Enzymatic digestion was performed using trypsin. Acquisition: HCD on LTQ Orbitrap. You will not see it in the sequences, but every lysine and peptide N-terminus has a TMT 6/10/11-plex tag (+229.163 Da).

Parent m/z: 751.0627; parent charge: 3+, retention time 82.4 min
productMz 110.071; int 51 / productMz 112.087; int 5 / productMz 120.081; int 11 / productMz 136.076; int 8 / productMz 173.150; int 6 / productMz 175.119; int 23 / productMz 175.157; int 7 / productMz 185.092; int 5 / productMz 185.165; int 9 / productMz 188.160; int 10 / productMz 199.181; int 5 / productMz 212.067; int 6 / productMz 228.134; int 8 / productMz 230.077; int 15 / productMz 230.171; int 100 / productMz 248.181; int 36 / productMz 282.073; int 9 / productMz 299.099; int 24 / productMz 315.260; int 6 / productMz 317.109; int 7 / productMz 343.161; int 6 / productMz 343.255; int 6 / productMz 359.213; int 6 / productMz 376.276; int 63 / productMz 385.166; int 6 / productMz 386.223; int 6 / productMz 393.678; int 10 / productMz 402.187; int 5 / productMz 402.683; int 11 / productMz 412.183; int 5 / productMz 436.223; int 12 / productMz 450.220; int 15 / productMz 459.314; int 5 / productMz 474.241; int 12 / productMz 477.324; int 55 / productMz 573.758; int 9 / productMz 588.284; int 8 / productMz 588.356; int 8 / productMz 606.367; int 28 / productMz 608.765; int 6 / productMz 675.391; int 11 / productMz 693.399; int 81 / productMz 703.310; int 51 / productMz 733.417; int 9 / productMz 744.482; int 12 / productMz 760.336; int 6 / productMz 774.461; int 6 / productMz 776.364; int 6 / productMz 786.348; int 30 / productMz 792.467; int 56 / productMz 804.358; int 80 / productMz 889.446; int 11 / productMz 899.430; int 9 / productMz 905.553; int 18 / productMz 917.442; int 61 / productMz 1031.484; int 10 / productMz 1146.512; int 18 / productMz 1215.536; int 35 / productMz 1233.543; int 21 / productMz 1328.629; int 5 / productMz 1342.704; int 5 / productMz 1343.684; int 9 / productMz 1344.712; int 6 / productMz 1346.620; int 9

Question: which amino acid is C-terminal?
It is lysine (K).

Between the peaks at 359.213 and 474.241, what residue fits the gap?
A residue mass of 115.027, that of aspartate (D), matches the observed gap of 115.028.

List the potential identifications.
1. EDNDTINDSLIVSETK: 99%

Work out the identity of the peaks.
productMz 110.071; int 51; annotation unknown / productMz 112.087; int 5; annotation unknown / productMz 120.081; int 11; annotation unknown / productMz 136.076; int 8; annotation unknown / productMz 173.150; int 6; annotation unknown / productMz 175.119; int 23; annotation unknown / productMz 175.157; int 7; annotation unknown / productMz 185.092; int 5; annotation unknown / productMz 185.165; int 9; annotation unknown / productMz 188.160; int 10; annotation unknown / productMz 199.181; int 5; annotation unknown / productMz 212.067; int 6; annotation unknown / productMz 228.134; int 8; annotation int. IN / productMz 230.077; int 15; annotation int. DN / productMz 230.171; int 100; annotation whole tag / productMz 248.181; int 36; annotation unknown / productMz 282.073; int 9; annotation unknown / productMz 299.099; int 24; annotation int. NDS-18 / productMz 315.260; int 6; annotation unknown / productMz 317.109; int 7; annotation int. NDS / productMz 343.161; int 6; annotation int. IND / productMz 343.255; int 6; annotation unknown / productMz 359.213; int 6; annotation b(1) / productMz 376.276; int 63; annotation y(1) / productMz 385.166; int 6; annotation unknown / productMz 386.223; int 6; annotation unknown / productMz 393.678; int 10; annotation unknown / productMz 402.187; int 5; annotation unknown / productMz 402.683; int 11; annotation unknown / productMz 412.183; int 5; annotation unknown / productMz 436.223; int 12; annotation unknown / productMz 450.220; int 15; annotation unknown / productMz 459.314; int 5; annotation y(2)-18 / productMz 474.241; int 12; annotation b(2) / productMz 477.324; int 55; annotation y(2) / productMz 573.758; int 9; annotation unknown / productMz 588.284; int 8; annotation b(3) / productMz 588.356; int 8; annotation y(3)-18 / productMz 606.367; int 28; annotation y(3) / productMz 608.765; int 6; annotation unknown / productMz 675.391; int 11; annotation y(4)-18 / productMz 693.399; int 81; annotation y(4) / productMz 703.310; int 51; annotation b(4) / productMz 733.417; int 9; annotation unknown / productMz 744.482; int 12; annotation unknown / productMz 760.336; int 6; annotation unknown / productMz 774.461; int 6; annotation y(5)-18 / productMz 776.364; int 6; annotation a(5) / productMz 786.348; int 30; annotation b(5)-18 / productMz 792.467; int 56; annotation y(5) / productMz 804.358; int 80; annotation b(5) / productMz 889.446; int 11; annotation a(6) / productMz 899.430; int 9; annotation b(6)-18 / productMz 905.553; int 18; annotation y(6) / productMz 917.442; int 61; annotation b(6) / productMz 1031.484; int 10; annotation b(7) / productMz 1146.512; int 18; annotation b(8) / productMz 1215.536; int 35; annotation b(9)-18 / productMz 1233.543; int 21; annotation b(9) / productMz 1328.629; int 5; annotation b(10)-18 / productMz 1342.704; int 5; annotation unknown / productMz 1343.684; int 9; annotation unknown / productMz 1344.712; int 6; annotation unknown / productMz 1346.620; int 9; annotation b(10)

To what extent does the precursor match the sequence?
Expected m/z 751.0617; deviation +1.3 ppm.

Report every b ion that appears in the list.
b1, b2, b3, b4, b5, b6, b7, b8, b9 and b10.

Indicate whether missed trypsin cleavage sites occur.
None present.

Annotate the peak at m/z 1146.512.
The signal at m/z 1146.512 is annotated b(8): the first 8 residues (EDNDTIND), charge 1+.